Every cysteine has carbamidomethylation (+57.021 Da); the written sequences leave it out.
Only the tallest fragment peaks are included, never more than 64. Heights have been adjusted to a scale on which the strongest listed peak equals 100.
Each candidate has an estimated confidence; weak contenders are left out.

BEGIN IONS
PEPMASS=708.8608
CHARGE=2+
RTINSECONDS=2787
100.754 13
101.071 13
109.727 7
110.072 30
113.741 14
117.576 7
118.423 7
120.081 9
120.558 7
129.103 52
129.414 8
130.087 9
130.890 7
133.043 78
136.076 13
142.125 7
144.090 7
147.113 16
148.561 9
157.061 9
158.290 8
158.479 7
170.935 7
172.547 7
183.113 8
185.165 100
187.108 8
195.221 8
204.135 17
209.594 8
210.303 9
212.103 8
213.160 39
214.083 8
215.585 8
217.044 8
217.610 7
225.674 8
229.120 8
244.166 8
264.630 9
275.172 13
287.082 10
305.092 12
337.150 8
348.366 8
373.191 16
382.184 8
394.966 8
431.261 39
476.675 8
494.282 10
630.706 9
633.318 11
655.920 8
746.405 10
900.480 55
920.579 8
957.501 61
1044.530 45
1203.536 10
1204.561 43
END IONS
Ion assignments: [(147.113, "y1"), (204.135, "y2"), (275.172, "y3"), (431.261, "y5"), (633.318, "y7"), (746.405, "y8"), (900.480, "y10"), (957.501, "y11"), (1044.530, "y12"), (1204.561, "y13"), (213.160, "b2"), (373.191, "b3"), (129.103, "y1-H2O"), (130.087, "y1-NH3"), (187.108, "y2-NH3"), (185.165, "a2"), (212.103, "int. GPG"), (287.082, "int. CSG-H2O"), (305.092, "int. CSG"), (133.043, "imm C(cam)")]
Peptide call: VICSGPGLSDGVAGK
Match confidence: 0.99
Modifications: only the fixed ones
Elemental formula: C59H101N17O21S
Theoretical neutral mass: 1415.7079 Da
Precursor mass error: -0.6 ppm
Explained intensity: 63%
Bonds covered: 10 of 14

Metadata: The digest was prepared with trypsin. MS used: Q Exactive.